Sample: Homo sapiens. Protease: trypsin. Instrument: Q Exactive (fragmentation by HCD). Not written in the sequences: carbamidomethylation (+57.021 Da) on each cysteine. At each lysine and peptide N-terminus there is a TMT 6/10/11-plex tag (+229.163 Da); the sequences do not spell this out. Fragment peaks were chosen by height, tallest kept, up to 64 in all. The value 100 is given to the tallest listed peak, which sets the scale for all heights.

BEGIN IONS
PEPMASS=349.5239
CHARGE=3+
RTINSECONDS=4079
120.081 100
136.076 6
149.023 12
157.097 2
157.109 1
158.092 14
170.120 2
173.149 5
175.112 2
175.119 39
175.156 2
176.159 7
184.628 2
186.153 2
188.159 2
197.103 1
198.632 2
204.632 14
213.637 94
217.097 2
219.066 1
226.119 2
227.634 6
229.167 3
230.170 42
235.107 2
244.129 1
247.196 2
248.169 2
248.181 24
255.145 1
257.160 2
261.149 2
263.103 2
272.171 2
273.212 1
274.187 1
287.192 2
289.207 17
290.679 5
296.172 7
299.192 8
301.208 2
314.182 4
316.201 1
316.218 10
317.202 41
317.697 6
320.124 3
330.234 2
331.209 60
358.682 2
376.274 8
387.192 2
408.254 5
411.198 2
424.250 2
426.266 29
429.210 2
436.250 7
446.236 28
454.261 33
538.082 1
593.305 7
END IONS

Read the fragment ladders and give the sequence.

Precursor record: m/z 349.5239 | charge 3+ | neutral mass 1045.550 Da.

The y-ion series, read from the C-terminus, with a start of 19.018 (water plus a proton):
y1 175.119: +156.101 = R
y2 274.187: +99.068 = V
y3 331.209: +57.022 = G
y4 446.236: +115.027 = D
y5 593.305: +147.069 = F
Whole peptide (MH+) minus the last y ion: 453.25 = a gap, perhaps H + S, after taking off the terminal +229.16

Starting from a proton (1.007), the b series reads from the N-terminus:
b1 317.202: +316.195 = S with the terminal +229.16
b2 454.261: +137.059 = H

SHFDGVR, calculated mass 1045.551 Da, is the peptide that was matched.

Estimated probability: 0.99
Ion assignments:
| m/z | ion |
|---|---|
| 120.08 | Imm-F |
| 157.10 | int GV |
| 157.11 | y1-H2O |
| 158.09 | y1-NH3 |
| 175.12 | y1 |
| 227.63 | b2^2 |
| 230.17 | cleaved tag |
| 235.11 | int FD-CO |
| 257.16 | y2-NH3 |
| 263.10 | int FD |
| 274.19 | y2 |
| 289.21 | a1 |
| 314.18 | y3-NH3 |
| 317.20 | b1 |
| 320.12 | int FDG |
| 331.21 | y3 |
| 358.68 | b4^2 |
| 387.19 | b5^2 |
| 426.27 | a2 |
| 429.21 | y4-NH3 |
| 436.25 | b2-H2O |
| 446.24 | y4 |
| 454.26 | b2 |
| 593.31 | y5 |